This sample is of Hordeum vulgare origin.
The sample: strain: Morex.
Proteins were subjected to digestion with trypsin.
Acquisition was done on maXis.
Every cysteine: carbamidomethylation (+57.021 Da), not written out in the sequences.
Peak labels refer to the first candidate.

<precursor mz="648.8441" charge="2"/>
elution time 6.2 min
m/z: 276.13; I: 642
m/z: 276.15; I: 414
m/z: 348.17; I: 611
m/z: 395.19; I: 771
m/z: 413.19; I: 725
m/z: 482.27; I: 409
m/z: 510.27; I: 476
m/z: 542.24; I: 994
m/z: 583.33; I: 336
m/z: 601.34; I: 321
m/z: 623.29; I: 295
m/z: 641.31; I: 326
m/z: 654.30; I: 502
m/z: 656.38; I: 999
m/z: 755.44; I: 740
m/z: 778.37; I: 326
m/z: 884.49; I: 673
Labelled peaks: y6 (656.38) | y7 (755.44) | y8 (884.49) | b2 (276.13) | b3 (413.19) | b4 (542.24) | b5 (641.31) | b6 (778.37) | b3-H2O (395.19) | b5-H2O (623.29)
ID: FQHEVHSSVVK
Assignment confidence: secure, 99%
PTMs: none
Chemical formula: C58H89N17O17
Theoretical neutral mass: 1295.6622 Da
Residues whose order the peaks leave open: F1-Q2, S7-K11